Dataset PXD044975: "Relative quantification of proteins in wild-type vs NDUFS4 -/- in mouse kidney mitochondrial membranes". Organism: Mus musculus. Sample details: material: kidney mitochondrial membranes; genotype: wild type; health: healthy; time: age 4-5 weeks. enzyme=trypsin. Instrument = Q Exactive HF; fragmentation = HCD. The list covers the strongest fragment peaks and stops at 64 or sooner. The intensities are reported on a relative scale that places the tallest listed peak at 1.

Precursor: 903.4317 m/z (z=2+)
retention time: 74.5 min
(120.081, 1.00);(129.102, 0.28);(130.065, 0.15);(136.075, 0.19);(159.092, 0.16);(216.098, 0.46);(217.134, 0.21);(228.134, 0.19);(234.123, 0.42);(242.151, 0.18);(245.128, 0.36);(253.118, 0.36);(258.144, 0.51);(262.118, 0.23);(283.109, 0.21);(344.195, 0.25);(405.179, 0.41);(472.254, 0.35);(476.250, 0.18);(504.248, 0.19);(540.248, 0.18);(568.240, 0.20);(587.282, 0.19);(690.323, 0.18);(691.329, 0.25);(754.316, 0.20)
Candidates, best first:
#1 SGLM[Oxidation]YWPFVQLTNFS (more likely than not)
Ions assigned: 253.118 -> y2, 258.144 -> b3, 405.179 -> b4, 568.240 -> b5, 754.316 -> b6, 690.323 -> b6-CH4SO, 540.248 -> a5, 216.098 -> internal TN, 217.134 -> internal PF-CO, 228.134 -> internal VQ, 234.123 -> internal NF-CO, 242.151 -> internal QL, 245.128 -> internal PF, 262.118 -> internal NF, 344.195 -> internal PFV, 472.254 -> internal PFVQ, 476.250 -> internal LTNF, 120.081 -> imm. F, 136.075 -> imm. Y, 159.092 -> imm. W